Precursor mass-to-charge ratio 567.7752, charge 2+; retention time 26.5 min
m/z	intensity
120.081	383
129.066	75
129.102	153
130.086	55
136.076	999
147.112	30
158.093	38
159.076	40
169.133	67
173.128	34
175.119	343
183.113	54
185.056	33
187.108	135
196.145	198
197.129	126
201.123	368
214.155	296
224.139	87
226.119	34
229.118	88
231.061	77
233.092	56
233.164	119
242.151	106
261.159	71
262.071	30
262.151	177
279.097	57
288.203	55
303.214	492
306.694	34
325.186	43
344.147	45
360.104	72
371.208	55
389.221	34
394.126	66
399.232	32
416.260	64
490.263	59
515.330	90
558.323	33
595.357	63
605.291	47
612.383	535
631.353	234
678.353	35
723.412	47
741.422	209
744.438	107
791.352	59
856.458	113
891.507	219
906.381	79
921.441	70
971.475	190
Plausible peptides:
  YN[Deamidated]DEPVQIR - 0.99
Chemical formula: C49H75N13O18; Theoretical neutral mass: 1133.5353 Da; Precursor mass error: +0.5 ppm; Backbone bonds with an ion: 8 of 8; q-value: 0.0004; From protein: Villin-1 (Vil1, Q62468); Residues: 470-478; Taxon: Mus musculus; Neutral mass: 1133.536 Da; Stretches of unproven order: none
Annotation: 175.12 -> y1 | 288.20 -> y2 | 416.26 -> y3 | 515.33 -> y4 | 612.38 -> y5 | 306.69 -> y5 2+ | 741.42 -> y6 | 856.46 -> y7 | 971.48 -> y8 | 279.10 -> b2 | 394.13 -> b3 | 158.09 -> y1-NH3 | 399.23 -> y3-NH3 | 595.36 -> y5-NH3 | 723.41 -> y6-H2O | 262.07 -> b2-NH3 | 325.19 -> internal PVQ | 360.10 -> internal N[Deamidated]DE | 136.08 -> imm Y

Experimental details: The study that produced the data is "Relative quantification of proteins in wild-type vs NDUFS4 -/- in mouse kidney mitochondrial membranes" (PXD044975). The sample was prepared from Mus musculus. Proteins were cut into peptides with trypsin. Measured on Q Exactive HF (HCD).